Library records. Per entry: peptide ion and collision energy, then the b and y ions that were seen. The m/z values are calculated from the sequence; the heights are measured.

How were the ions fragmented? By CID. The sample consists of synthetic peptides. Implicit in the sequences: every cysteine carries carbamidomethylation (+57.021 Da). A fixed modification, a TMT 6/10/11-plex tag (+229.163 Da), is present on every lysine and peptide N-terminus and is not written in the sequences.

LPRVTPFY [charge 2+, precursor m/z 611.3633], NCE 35
(182.081,3%) (y1)
(329.150,10%) (y2)
(343.254,23%) (b1)
(348.242,3%) (b4^2)
(398.766,11%) (b5^2)
(426.202,21%) (y3)
(440.307,1%) (b2)
(447.292,5%) (b6^2)
(520.826,100%) (b7^2)
(527.250,7%) (y4)
(596.408,7%) (b3)
(695.477,7%) (b4)
(782.420,1%) (y6)
(796.524,8%) (b5)
(879.472,39%) (y7)
(1040.645,6%) (b7)

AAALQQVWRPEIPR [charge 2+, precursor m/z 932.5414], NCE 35
(272.172,8%) (y2)
(301.207,11%) (b1)
(372.244,23%) (b2)
(385.256,47%) (y3)
(443.282,30%) (b3)
(514.298,1%) (y4)
(556.366,27%) (b4)
(590.833,1%) (y9^2)
(611.351,72%) (y5)
(627.369,15%) (b9^2)
(654.862,5%) (y10^2)
(675.896,3%) (b10^2)
(684.424,34%) (b5)
(711.404,7%) (y11^2)
(740.417,40%) (b11^2)
(746.923,5%) (y12^2)
(767.452,9%) (y6)
(782.441,11%) (y13^2)
(796.959,41%) (b12^2)
(812.483,43%) (b6)
(845.486,33%) (b13^2)
(911.551,100%) (b7)
(953.532,9%) (y7)
(1052.600,9%) (y8)
(1097.630,22%) (b8)
(1180.659,5%) (y9)
(1253.732,59%) (b9)
(1308.717,4%) (y10)
(1350.784,3%) (b10)
(1421.801,4%) (y11)
(1479.827,94%) (b11)
(1492.838,3%) (y12)
(1563.875,3%) (y13)
(1592.911,27%) (b12)
(1689.964,14%) (b13)

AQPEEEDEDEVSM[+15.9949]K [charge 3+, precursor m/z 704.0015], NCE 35
(301.207,2%) (b1)
(305.675,9%) (y3^2)
(355.209,6%) (y4^2)
(376.276,34%) (y1)
(419.731,2%) (y5^2)
(429.266,33%) (b2)
(477.244,5%) (y6^2)
(523.311,27%) (y2)
(526.319,2%) (b3)
(541.766,3%) (y7^2)
(599.279,3%) (y8^2)
(610.343,100%) (y3)
(655.361,12%) (b4)
(663.800,5%) (y9^2)
(709.412,5%) (y4)
(728.322,2%) (y10^2)
(784.404,14%) (b5)
(838.454,3%) (y5)
(841.369,3%) (y12^2)
(913.446,17%) (b6)
(953.481,3%) (y6)
(1028.473,6%) (b7)
(1157.516,17%) (b8)
(1272.543,5%) (b9)
(1401.586,11%) (b10)
(1500.654,6%) (b11)

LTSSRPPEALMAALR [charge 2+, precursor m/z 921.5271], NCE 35
(343.254,8%) (b1)
(359.240,2%) (y3)
(430.277,2%) (y4)
(444.302,6%) (b2)
(484.790,1%) (b7^2)
(486.271,2%) (y9^2)
(531.334,8%) (b3)
(534.797,2%) (y10^2)
(549.311,4%) (b8^2)
(561.318,3%) (y5)
(584.830,4%) (b9^2)
(612.848,4%) (y11^2)
(618.366,6%) (b4)
(641.372,5%) (b10^2)
(656.364,5%) (y12^2)
(674.402,3%) (y6)
(699.880,2%) (y13^2)
(706.892,14%) (b11^2)
(742.411,25%) (b12^2)
(745.439,40%) (y7)
(750.404,3%) (y14^2)
(774.467,40%) (b5)
(777.929,53%) (b13^2)
(834.471,43%) (b14^2)
(871.520,4%) (b6)
(874.482,2%) (y8)
(968.573,1%) (b7)
(971.534,4%) (y9)
(1068.587,100%) (y10)
(1097.615,26%) (b8)
(1168.652,3%) (b9)
(1224.688,1%) (y11)
(1281.736,2%) (b10)
(1311.720,2%) (y12)
(1398.752,1%) (y13)
(1412.777,3%) (b11)
(1483.814,9%) (b12)
(1499.800,1%) (y14)
(1554.851,5%) (b13)
(1667.935,18%) (b14)

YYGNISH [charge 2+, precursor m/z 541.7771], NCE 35
(156.077,10%) (y1)
(243.109,22%) (y2)
(356.193,4%) (y3)
(393.234,4%) (b1)
(470.236,5%) (y4)
(527.257,8%) (y5)
(556.297,3%) (b2)
(613.318,2%) (b3)
(690.321,3%) (y6)
(727.361,24%) (b4)
(840.445,57%) (b5)
(927.477,100%) (b6)

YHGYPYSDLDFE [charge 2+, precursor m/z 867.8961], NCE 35
(295.129,3%) (y2)
(393.234,2%) (b1)
(523.240,1%) (y4)
(530.292,6%) (b2)
(549.266,2%) (b7^2)
(587.314,6%) (b3)
(606.780,32%) (b8^2)
(663.322,10%) (b9^2)
(671.783,2%) (y11^2)
(720.835,100%) (b10^2)
(725.299,2%) (y6)
(750.377,56%) (b4)
(794.370,29%) (b11^2)
(847.430,2%) (b5)
(985.415,22%) (y8)
(1010.493,7%) (b6)
(1205.500,2%) (y10)
(1212.552,5%) (b8)
(1325.636,2%) (b9)
(1440.663,2%) (b10)

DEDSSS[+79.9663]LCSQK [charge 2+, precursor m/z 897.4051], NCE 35
(345.197,17%) (b1)
(376.276,20%) (y1)
(474.240,16%) (b2)
(504.334,7%) (y2)
(589.267,100%) (b3)
(591.366,17%) (y3)
(603.275,1%) (y8^2)
(660.789,3%) (y9^2)
(676.299,11%) (b4)
(725.310,6%) (y10^2)
(751.397,27%) (y4)
(763.331,13%) (b5)
(864.481,58%) (y5)
(1031.479,7%) (y6)
(1118.511,3%) (y7)
(1203.444,7%) (b8)
(1205.543,35%) (y8)
(1320.570,7%) (y9)
(1418.534,3%) (b10)
(1449.613,2%) (y10)

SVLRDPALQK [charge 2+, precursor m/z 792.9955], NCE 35
(317.202,3%) (b1)
(376.276,13%) (y1)
(400.745,1%) (b5^2)
(416.271,5%) (b2)
(504.334,10%) (y2)
(528.822,1%) (y7^2)
(529.355,6%) (b3)
(541.332,1%) (b8^2)
(585.364,2%) (y8^2)
(605.361,5%) (b9^2)
(617.418,8%) (y3)
(634.898,3%) (y9^2)
(685.456,13%) (b4)
(688.456,2%) (y4)
(785.508,100%) (y5)
(800.483,70%) (b5)
(900.535,11%) (y6)
(968.573,4%) (b7)
(1056.636,2%) (y7)
(1081.657,8%) (b8)
(1169.720,3%) (y8)
(1209.715,11%) (b9)
(1268.789,2%) (y9)

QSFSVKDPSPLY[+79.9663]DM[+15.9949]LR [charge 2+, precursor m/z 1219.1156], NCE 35
(435.238,2%) (y3)
(592.329,1%) (b3)
(679.361,2%) (b4)
(778.430,2%) (b5)
(923.455,1%) (y13^2)
(1003.432,3%) (y7)
(1090.464,7%) (y8)
(1132.060,1%) (b15^2)
(1135.688,8%) (b6)
(1187.517,100%) (y9)
(1250.714,88%) (b7)
(1302.544,1%) (y10)
(1434.799,2%) (b9)

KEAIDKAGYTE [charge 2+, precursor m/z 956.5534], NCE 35
(412.171,1%) (y3)
(508.313,1%) (b5^2)
(540.230,4%) (y5)
(587.428,16%) (b1)
(598.822,2%) (y9^2)
(686.942,31%) (b6^2)
(716.471,14%) (b2)
(722.461,18%) (b7^2)
(750.971,16%) (b8^2)
(787.508,8%) (b3)
(832.503,32%) (b9^2)
(883.027,64%) (b10^2)
(897.488,85%) (y6)
(900.592,16%) (b4)
(1012.515,7%) (y7)
(1015.619,100%) (b5)
(1125.599,2%) (y8)
(1196.636,12%) (y9)
(1325.679,10%) (y10)
(1663.999,1%) (b9)
(1765.046,1%) (b10)

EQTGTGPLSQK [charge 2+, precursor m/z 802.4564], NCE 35
(359.213,55%) (b1)
(376.276,73%) (y1)
(429.766,1%) (y6^2)
(487.271,74%) (b2)
(504.334,38%) (y2)
(559.324,2%) (y9^2)
(588.319,44%) (b3)
(591.366,90%) (y3)
(623.354,3%) (y10^2)
(645.341,40%) (b4)
(704.450,6%) (y4)
(746.388,73%) (b5)
(858.525,100%) (y6)
(900.462,11%) (b7)
(959.572,35%) (y7)
(1013.547,53%) (b8)
(1016.594,77%) (y8)
(1100.578,23%) (b9)
(1117.641,65%) (y9)
(1228.637,68%) (b10)
(1245.700,46%) (y10)

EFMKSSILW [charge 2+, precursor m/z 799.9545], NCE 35
(318.181,1%) (y2)
(359.213,4%) (b1)
(497.793,4%) (b4^2)
(506.281,3%) (b2)
(541.309,5%) (b5^2)
(584.825,20%) (b6^2)
(605.329,1%) (y5)
(637.322,2%) (b3)
(641.367,67%) (b7^2)
(697.910,100%) (b8^2)
(962.587,2%) (y6)
(994.580,1%) (b4)
(1093.628,2%) (y7)
(1168.644,2%) (b6)
(1240.696,4%) (y8)
(1281.728,2%) (b7)

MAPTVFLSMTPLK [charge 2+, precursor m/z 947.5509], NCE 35
(361.211,32%) (b1)
(376.276,29%) (y1)
(432.248,52%) (b2)
(489.360,4%) (y2)
(529.301,2%) (b3)
(586.413,100%) (y3)
(630.348,17%) (b4)
(683.404,2%) (y10^2)
(687.460,36%) (y4)
(729.417,40%) (b5)
(818.501,21%) (y5)
(876.485,39%) (b6)
(905.533,53%) (y6)
(989.569,34%) (b7)
(1018.617,30%) (y7)
(1076.601,20%) (b8)
(1165.685,52%) (y8)
(1207.642,12%) (b9)
(1264.754,18%) (y9)
(1308.689,42%) (b10)
(1365.801,3%) (y10)
(1462.854,66%) (y11)
(1518.826,9%) (b12)
(1533.891,16%) (y12)